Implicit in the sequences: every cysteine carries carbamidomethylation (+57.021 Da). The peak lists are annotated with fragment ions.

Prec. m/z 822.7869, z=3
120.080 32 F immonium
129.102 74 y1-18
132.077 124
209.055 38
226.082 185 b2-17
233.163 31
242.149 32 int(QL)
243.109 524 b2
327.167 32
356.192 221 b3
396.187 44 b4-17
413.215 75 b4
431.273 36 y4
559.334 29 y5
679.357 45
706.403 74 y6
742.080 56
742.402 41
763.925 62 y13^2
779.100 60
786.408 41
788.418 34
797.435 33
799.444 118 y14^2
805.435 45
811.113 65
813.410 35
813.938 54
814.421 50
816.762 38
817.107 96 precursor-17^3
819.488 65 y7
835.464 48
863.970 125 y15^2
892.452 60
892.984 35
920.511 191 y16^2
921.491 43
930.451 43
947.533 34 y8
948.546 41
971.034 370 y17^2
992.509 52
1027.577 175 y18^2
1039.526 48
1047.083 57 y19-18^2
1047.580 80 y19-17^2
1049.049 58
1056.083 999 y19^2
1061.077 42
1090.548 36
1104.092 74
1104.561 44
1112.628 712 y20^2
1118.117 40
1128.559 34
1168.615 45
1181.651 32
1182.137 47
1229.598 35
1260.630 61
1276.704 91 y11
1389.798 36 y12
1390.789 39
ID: NQLGLTLEAHLSELQLFQAGRK, secure, 99%
Formula: C109H180N32O33 | Calculated monoisotopic mass: 2465.3391 Da | Error: -0.1 ppm | Bonds covered: 15 of 21 | Observed mass: 2465.339 Da

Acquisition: How were the ions fragmented? By HCD. These are synthetic peptides, not a digest.